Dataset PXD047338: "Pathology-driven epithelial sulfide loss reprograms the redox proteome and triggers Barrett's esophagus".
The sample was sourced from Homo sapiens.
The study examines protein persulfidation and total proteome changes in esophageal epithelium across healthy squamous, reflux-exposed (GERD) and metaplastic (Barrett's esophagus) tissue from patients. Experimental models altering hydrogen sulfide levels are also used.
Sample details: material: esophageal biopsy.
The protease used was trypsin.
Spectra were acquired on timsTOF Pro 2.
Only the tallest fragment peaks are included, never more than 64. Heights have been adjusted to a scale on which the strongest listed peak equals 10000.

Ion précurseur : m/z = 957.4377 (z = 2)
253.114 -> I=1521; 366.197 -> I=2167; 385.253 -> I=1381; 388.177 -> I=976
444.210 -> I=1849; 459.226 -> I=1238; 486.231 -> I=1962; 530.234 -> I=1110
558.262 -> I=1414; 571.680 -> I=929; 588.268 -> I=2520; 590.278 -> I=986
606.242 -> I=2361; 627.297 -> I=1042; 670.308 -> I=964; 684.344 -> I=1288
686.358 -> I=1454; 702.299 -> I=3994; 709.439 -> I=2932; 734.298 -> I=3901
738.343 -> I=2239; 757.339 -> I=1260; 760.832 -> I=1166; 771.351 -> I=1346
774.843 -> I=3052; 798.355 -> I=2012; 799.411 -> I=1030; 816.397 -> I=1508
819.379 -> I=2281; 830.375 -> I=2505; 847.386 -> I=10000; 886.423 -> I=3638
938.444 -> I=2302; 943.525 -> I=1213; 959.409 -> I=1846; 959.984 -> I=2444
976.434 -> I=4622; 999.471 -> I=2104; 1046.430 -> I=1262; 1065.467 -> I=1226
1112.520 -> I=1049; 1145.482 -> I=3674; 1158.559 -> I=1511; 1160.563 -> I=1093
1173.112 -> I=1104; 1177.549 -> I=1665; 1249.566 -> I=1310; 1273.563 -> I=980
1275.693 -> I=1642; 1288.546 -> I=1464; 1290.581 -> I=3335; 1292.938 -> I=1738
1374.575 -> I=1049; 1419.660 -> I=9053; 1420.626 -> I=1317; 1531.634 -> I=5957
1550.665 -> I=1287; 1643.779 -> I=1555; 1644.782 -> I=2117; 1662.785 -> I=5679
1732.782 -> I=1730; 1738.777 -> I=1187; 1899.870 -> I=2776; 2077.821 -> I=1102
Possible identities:
1. TDLEM(+15.99)QIESLNEELAY 0.99
PTMs: oxidation on M5
Error: -0.2 ppm
Share of listed intensity explained: 33%
Neutral mass: 1912.861 Da
Termini: one end was not made by the enzyme
What each peak is:
mz,ion
253.114,y2
366.197,y3
444.210,internal ESLN
606.242,b5
734.298,b6
738.343,y6
847.386,b7
938.444,y8
959.409,b8-NH3
976.434,b8
1046.430,b9-NH3
1273.563,b11-NH3
1290.581,b11
1531.634,b13-NH3
1732.782,b15